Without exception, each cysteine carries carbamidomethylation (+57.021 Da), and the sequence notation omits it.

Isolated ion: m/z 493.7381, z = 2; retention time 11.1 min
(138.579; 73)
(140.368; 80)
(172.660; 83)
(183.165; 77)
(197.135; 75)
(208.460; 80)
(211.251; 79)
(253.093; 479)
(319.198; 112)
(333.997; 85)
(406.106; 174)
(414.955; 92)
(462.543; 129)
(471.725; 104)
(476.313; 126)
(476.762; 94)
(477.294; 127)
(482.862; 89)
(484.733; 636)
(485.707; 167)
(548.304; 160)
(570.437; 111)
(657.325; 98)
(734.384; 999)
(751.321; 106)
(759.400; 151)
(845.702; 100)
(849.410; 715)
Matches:
- HDWTQTAK (confidence 0.95)
Modifications: none
Chemical formula: C43H63N13O14
Monoisotopic mass: 985.4617 Da
Mass error: -0.1 ppm
Cleavages seen: 4 of 7
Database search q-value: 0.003
Observed mass: 985.462 Da
Order taken from the database: T4-Q5, T6-K8
Identified fragments:
253.093	b2
319.198	y3
484.733	parent-H2O^2+
548.304	y5
734.384	y6
751.321	b6-H2O
849.410	y7

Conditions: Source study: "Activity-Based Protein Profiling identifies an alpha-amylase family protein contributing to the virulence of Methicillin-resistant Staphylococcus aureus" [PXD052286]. This one is from Staphylococcus aureus. The sample: strain: USA300 JE2; material: cells; medium: tryptic soy agar with 100 mM MgCl2; time: 24 h growth; extract: streptavidin enrichment of probe-labelled proteins. Enzymatic digestion was performed using trypsin. The instrument in this experiment was LTQ Orbitrap; ions were fragmented by CID.